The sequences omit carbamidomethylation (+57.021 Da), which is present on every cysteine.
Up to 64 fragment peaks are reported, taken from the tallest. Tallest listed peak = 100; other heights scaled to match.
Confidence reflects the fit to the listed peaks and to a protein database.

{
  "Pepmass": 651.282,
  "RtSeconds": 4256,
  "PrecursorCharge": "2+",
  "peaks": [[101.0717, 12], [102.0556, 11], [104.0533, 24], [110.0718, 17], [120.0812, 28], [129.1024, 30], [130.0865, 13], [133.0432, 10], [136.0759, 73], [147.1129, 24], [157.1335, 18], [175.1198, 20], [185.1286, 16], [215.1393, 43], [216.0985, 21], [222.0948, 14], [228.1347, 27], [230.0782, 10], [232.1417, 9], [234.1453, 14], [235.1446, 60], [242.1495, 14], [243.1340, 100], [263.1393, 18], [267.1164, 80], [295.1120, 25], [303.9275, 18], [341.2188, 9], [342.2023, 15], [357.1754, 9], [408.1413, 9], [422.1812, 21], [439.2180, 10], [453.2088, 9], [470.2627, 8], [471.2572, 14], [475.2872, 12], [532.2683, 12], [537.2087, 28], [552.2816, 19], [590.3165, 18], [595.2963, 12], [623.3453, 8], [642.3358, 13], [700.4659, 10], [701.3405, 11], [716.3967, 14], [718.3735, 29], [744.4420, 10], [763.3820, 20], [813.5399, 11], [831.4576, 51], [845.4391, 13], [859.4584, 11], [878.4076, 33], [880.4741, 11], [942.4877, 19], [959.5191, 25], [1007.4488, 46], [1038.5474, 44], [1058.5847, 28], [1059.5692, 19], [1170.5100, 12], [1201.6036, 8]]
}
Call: MYEDLLDSCR
Confidence: 99%
Matched intensity: 29%
Bond coverage: 7 of 9
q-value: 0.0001
Precursor neutral mass: 1300.549 Da
Marked peaks: 102.0556 (imm(E)), 104.0533 (imm(M)), 133.0432 (imm(C(cam))), 136.0759 (imm(Y)), 175.1198 (y1), 267.1164 (a2), 295.1120 (b2), 408.1413 (internal YED), 422.1812 (y3), 537.2087 (y4), 763.3820 (y6), 878.4076 (y7), 1007.4488 (y8), 1170.5100 (y9)
Likely interfering peptide: LEVQLQDLQSK, charge 2, m/z 650.86; its peaks: 147.1129 (y1), 234.1453 (y2), 243.1340 (b2), 342.2023 (b3), 470.2627 (b4), 475.2872 (y4), 590.3165 (y5), 718.3735 (y6), 831.4576 (y7), 959.5191 (y8), 1058.5847 (y9)

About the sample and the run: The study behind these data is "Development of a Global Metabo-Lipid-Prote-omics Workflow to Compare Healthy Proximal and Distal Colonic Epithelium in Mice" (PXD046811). Origin (species): Mus musculus. For digestion, trypsin was used. Spectra from Q Exactive HF-X, fragmentation method HCD.